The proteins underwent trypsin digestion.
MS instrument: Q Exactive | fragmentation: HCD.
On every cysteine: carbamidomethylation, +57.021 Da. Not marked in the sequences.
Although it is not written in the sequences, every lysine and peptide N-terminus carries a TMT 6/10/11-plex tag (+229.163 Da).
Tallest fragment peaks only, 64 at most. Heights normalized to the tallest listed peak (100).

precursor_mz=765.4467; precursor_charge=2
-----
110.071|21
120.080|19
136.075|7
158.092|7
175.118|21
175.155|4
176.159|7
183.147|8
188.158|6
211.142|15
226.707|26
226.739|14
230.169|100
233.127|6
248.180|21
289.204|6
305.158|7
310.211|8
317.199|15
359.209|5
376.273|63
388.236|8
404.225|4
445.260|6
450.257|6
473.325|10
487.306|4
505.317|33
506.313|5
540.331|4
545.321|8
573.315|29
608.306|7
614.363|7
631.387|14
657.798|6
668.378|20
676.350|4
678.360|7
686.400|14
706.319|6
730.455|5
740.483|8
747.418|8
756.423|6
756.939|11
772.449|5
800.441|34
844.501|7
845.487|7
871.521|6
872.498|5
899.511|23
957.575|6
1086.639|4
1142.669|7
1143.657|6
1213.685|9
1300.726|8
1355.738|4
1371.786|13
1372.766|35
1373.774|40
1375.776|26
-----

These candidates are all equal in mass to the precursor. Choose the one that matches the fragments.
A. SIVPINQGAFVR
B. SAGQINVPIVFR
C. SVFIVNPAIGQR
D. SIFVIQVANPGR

B fits best.

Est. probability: 0.99
Assigned peaks:
230.169	whole tag
800.441	b6
573.315	b4
899.511	b7
175.118	y1
668.378	b5-H2O
120.080	F immonium
317.199	b1
631.387	y5
686.400	b5
756.939	parent-NH3++
1213.685	y11
388.236	b2
545.321	a4
310.211	int. VPI
1142.669	y10
844.501	y7
158.092	y1-NH3
305.158	y2-NH3
614.363	y5-NH3
445.260	b3
957.575	y8
871.521	a7
289.204	a1
1143.657	y10 iso1
772.449	a6
730.455	y6
404.225	y3-NH3